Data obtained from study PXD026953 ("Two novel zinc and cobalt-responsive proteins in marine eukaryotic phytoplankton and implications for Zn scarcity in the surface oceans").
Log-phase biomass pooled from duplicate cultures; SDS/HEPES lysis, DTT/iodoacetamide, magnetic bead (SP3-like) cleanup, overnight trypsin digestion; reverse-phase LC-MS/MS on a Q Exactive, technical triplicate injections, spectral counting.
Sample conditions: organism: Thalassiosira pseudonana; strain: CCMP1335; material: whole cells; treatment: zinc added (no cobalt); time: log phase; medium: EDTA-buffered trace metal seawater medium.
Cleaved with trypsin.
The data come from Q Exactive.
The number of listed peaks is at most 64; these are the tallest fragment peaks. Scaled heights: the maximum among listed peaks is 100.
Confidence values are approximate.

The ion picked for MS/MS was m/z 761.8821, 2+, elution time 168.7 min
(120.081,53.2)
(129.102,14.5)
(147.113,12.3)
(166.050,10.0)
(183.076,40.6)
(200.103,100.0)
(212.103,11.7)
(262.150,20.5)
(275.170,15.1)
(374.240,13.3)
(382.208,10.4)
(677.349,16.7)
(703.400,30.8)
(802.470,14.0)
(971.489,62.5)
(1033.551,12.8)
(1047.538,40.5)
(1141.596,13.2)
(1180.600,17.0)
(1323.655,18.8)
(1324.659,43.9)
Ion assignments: 120.081 = immonium F, 129.102 = y1-H2O+, 147.113 = y1+, 183.076 = b2-NH3+, 200.103 = b2+, 275.170 = y2+, 374.240 = y3+, 703.400 = y6+, 802.470 = y7+, 1047.538 = y9+, 1323.655 = y11+
Candidates:
#1 AQFENMVSELVQK [0.99]
Elemental formula: C66H107N17O22S
Monoisotopic mass: 1521.7497 Da
Precursor mass error: -0.1 ppm
Matched intensity: 62%
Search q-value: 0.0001
Precursor neutral mass: 1521.750 Da
Residues the ladder does not order: A1-Q2, F3-E4, N5-M6, S8-L10